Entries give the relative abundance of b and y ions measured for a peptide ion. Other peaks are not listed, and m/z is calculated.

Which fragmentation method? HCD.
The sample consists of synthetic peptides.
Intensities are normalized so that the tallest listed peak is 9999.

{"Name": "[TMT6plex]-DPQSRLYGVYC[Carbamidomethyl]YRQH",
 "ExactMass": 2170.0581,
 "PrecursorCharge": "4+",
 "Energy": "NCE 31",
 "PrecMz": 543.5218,
 "peak_list": [[156.077,5883,"y1"],[345.197,8822,"b1"],[382.169,1177,"y5^2"],[407.224,588,"b5^2"],[440.236,1177,"y3"],[463.701,2353,"y6^2"],[573.809,7646,"b8^2"],[603.300,2942,"y4"],[609.630,6469,"y14^3"],[623.343,9999,"b9^2"],[629.984,3530,"b13^3"],[672.670,4707,"b14^3"],[704.875,2942,"b10^2"],[763.330,2942,"y5"],[926.394,1177,"y6"]]}

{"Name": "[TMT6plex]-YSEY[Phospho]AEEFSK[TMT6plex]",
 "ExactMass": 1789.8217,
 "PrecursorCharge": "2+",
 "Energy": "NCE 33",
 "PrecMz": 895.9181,
 "peak_list": [[376.276,6298,"y1"],[393.234,9999,"b1"],[463.308,6098,"y2"],[480.266,3601,"b2"],[609.308,4399,"b3"],[610.376,6699,"y3"],[739.419,4099,"y4"],[852.338,2199,"b4"],[868.461,2300,"y5"],[923.375,1500,"b5"],[939.498,2600,"y6"],[1052.417,3401,"b6"],[1181.460,3601,"b7"],[1182.528,2500,"y7"],[1311.571,1400,"y8"],[1328.529,1400,"b8"],[1398.603,4299,"y9"],[1415.561,500,"b9"]]}

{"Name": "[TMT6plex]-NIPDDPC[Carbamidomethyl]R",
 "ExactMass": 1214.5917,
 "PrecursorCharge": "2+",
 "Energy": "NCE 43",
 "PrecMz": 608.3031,
 "peak_list": [[175.119,6498,"y1"],[335.150,800,"y2"],[344.213,9999,"b1"],[432.202,9999,"y3"],[457.297,2199,"b2"],[547.229,400,"y4"],[669.377,700,"b4"],[759.309,200,"y6"],[784.404,900,"b5"]]}

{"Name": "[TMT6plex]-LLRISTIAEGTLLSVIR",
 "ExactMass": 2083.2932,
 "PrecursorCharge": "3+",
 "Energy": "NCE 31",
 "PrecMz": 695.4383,
 "peak_list": [[175.119,8500,"y1"],[288.203,1999,"y2"],[306.723,2300,"b3^2"],[474.303,3601,"y4"],[513.847,3401,"b7^2"],[549.366,5200,"b8^2"],[587.388,4799,"y5"],[613.887,9999,"b9^2"],[642.398,3798,"b10^2"],[680.396,3701,"y13^2"],[692.922,6601,"b11^2"],[700.472,2900,"y6"],[749.464,7001,"b12^2"],[801.519,1300,"y7"],[806.006,4599,"b13^2"],[849.522,6899,"b14^2"],[858.541,9701,"y8"],[871.530,3899,"y16^2"],[899.056,3000,"b15^2"],[955.598,1800,"b16^2"],[987.583,5898,"y9"],[1058.620,7402,"y10"]]}

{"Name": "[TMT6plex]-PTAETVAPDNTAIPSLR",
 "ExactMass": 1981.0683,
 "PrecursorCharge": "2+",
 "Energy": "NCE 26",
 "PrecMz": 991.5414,
 "peak_list": [[175.119,2106,"y1"],[428.271,1316,"b2"],[472.288,8422,"y4"],[499.308,2106,"b3"],[628.350,4736,"b4"],[729.398,3420,"b5"],[828.466,6972,"b6"],[871.500,9604,"y8"],[899.504,9999,"b7"],[1083.579,7236,"y10"],[1111.583,4868,"b9"],[1154.616,5395,"y11"],[1253.685,1316,"y12"],[1354.733,1053,"y13"],[1483.775,921,"y14"],[1510.795,2106,"b13"]]}

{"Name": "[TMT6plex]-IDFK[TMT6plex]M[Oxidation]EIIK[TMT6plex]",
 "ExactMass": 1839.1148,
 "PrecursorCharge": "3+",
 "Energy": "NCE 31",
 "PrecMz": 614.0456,
 "peak_list": [[458.281,9999,"b2"],[619.846,5000,"b6^2"],[691.928,9999,"y7^2"],[749.441,5000,"y8^2"]]}

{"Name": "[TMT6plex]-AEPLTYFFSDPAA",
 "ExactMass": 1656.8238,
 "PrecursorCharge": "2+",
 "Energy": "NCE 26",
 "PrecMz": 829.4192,
 "peak_list": [[161.092,200,"y2"],[258.145,9999,"y3"],[373.172,1100,"y4"],[430.250,600,"b2"],[460.204,400,"y5"],[607.272,200,"y6"],[640.387,500,"b4"],[741.434,1300,"b5"],[754.341,400,"y7"],[904.498,2199,"b6"],[1051.566,1899,"b7"],[1198.635,1100,"b8"],[1285.667,500,"b9"],[1400.694,3701,"b10"]]}

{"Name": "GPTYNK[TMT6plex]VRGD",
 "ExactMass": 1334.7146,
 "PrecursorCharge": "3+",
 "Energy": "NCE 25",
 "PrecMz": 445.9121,
 "peak_list": [[155.081,1200,"b2"],[256.129,600,"b3"],[347.167,300,"y3"],[402.250,900,"y5^2"],[446.236,2400,"y4"],[459.272,4299,"y6^2"],[540.804,6801,"y7^2"],[591.327,9999,"y8^2"]]}

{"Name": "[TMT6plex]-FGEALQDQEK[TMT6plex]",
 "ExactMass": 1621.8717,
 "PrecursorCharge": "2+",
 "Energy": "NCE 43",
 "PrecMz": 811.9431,
 "peak_list": [[376.276,6201,"y1"],[377.239,3999,"b1"],[434.260,2800,"b2"],[505.318,2500,"y2"],[563.303,9999,"b3"],[633.377,4699,"y3"],[634.340,7001,"b4"],[747.424,2600,"b5"],[748.404,2500,"y4"],[875.482,1500,"b6"],[876.462,1700,"y5"],[989.547,900,"y6"],[990.509,3798,"b7"],[1060.584,500,"y7"],[1118.568,800,"b8"],[1246.648,800,"y9"],[1247.611,500,"b9"]]}

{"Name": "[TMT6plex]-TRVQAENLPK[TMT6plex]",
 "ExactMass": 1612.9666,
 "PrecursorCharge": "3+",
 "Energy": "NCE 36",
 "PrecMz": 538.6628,
 "peak_list": [[237.168,1700,"y2^2"],[244.163,500,"b2^2"],[293.697,100,"b3^2"],[357.727,400,"b4^2"],[376.276,1899,"y1"],[393.245,200,"b5^2"],[457.766,1999,"b6^2"],[473.328,9999,"y2"],[487.319,100,"b2"],[514.788,4699,"b7^2"],[571.330,2400,"b8^2"],[586.413,800,"y3"],[642.385,200,"y9^2"],[700.456,800,"y4"],[714.446,200,"b4"],[785.483,100,"b5"],[829.498,300,"y5"],[900.535,200,"y6"],[914.526,400,"b6"],[1028.569,1899,"b7"],[1141.653,1200,"b8"]]}